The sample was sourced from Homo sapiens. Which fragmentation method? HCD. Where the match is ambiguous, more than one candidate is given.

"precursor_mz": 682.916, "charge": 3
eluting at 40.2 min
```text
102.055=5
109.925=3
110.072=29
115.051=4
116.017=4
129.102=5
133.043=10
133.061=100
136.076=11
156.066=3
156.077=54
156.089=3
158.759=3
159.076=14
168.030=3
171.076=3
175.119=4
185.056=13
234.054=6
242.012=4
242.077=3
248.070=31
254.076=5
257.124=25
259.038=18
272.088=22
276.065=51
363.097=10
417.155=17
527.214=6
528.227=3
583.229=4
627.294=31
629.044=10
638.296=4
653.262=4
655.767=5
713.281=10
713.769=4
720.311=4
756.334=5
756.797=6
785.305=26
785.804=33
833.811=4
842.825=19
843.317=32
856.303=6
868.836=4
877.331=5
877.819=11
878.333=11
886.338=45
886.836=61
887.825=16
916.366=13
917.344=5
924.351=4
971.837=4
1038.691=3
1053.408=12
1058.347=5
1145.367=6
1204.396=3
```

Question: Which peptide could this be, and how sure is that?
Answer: DC[Carbamidomethyl]SDGSDEQHC[Carbamidomethyl]EPLC[Carbamidomethyl]TH
P(correct): 0.99

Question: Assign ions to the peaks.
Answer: 102.055 is E immonium | 110.072 is H immonium | 133.043 is C(cam) immonium | 156.077 is y1 | 248.070 is a2 | 257.124 is y2 | 276.065 is b2 | 363.097 is b3 | 417.155 is y3 | 527.214 is y8^2+ | 627.294 is y5 | 655.767 is y10^2+ | 713.281 is y11^2+ | 756.334 is y6 | 756.797 is y12^2+ | 785.305 is y13^2+ | 785.804 is y13^2+ iso1 | 833.811 is y14-18^2+ | 842.825 is y14^2+ | 877.331 is y15-18^2+ | 877.819 is y15-17^2+ | 886.338 is y15^2+ | 886.836 is y15^2+ iso1 | 916.366 is y7

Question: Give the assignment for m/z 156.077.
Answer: m/z 156.077 is labelled y1, which refers to the last residue (H), charge 1+.

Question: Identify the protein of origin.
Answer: Sortilin-related receptor (SORL1, Q92673), residues 1261 to 1277.

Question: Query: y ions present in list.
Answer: y1, y2, y3, y5, y6, y7, y8, y10, y11, y12, y13, y14 and y15.

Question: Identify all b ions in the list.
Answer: b2 and b3.